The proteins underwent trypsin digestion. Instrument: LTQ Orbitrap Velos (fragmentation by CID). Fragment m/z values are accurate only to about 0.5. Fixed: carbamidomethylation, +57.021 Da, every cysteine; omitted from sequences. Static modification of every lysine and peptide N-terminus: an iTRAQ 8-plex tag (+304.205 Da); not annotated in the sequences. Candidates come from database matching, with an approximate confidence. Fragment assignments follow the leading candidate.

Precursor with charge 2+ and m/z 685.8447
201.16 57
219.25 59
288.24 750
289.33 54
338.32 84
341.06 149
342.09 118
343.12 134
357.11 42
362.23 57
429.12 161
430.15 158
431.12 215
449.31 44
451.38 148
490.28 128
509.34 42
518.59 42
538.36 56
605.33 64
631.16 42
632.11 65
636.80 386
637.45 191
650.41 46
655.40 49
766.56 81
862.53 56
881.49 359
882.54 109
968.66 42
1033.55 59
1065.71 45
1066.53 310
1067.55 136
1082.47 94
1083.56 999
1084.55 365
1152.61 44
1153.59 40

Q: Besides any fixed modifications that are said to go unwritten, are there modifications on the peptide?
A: No modification to report.

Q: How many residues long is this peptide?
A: Residues: 9.

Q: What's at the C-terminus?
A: R (arginine).

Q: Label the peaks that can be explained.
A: 288.24 (y(2)); 362.23 (b(1)); 490.28 (y(4)); 509.34 (b(2)); 605.33 (y(5)); 637.45 (b(3)); 766.56 (b(4)); 862.53 (y(7)); 881.49 (b(5)); 882.54 (b(5) M+1); 968.66 (b(6)); 1066.53 (b(7)-NH3); 1067.55 (b(7)-NH3 M+1); 1083.56 (b(7)); 1084.55 (b(7) M+1)

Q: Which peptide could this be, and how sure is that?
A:
* GFQEDSDIR (confidence 0.99)